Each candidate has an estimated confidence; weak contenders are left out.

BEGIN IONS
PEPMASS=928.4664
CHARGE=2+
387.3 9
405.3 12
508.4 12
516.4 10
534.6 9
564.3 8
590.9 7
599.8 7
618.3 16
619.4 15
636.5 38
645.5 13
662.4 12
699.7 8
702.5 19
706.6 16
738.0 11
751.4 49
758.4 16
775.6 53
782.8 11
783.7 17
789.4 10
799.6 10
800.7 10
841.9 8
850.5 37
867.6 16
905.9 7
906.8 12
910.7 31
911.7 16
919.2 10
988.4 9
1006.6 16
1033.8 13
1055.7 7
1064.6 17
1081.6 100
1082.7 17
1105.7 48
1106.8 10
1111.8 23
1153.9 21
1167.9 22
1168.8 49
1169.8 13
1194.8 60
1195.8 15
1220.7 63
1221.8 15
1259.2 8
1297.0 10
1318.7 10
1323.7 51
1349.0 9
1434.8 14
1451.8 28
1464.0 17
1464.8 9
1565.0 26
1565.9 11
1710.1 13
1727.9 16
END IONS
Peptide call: KYLQEIC[Carbamidomethyl]AVDQDFVK
Certainty: 0.99
Alternative assignments: none close
Modifications: carbamidomethylation on C7
Elemental formula: C83H130N20O26S
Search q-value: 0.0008
Taxon: Staphylococcus aureus
Observed mass: 1854.918 Da
Peak labels: 387.3 -> b3-H2O, 405.3 -> b3, 508.4 -> y4, 516.4 -> b4-NH3, 636.5 -> y5, 645.5 -> b5-NH3, 662.4 -> b5, 751.4 -> y6, 758.4 -> b6-NH3, 775.6 -> b6, 850.5 -> y7, 1006.6 -> b8, 1064.6 -> y9-NH3, 1081.6 -> y9, 1082.7 -> y9 isotope, 1105.7 -> b9, 1106.8 -> b9 isotope, 1194.8 -> y10, 1195.8 -> y10 isotope, 1220.7 -> b10, 1221.8 -> b10 isotope, 1323.7 -> y11, 1434.8 -> y12-NH3, 1451.8 -> y12, 1565.0 -> y13, 1565.9 -> y13 isotope, 1727.9 -> y14

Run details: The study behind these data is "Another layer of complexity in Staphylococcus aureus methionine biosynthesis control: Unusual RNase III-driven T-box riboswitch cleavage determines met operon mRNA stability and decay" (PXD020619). This one is from Staphylococcus aureus subsp. aureus str. Newman. Digested with trypsin. Expect fragment mass errors of up to 0.5 m/z.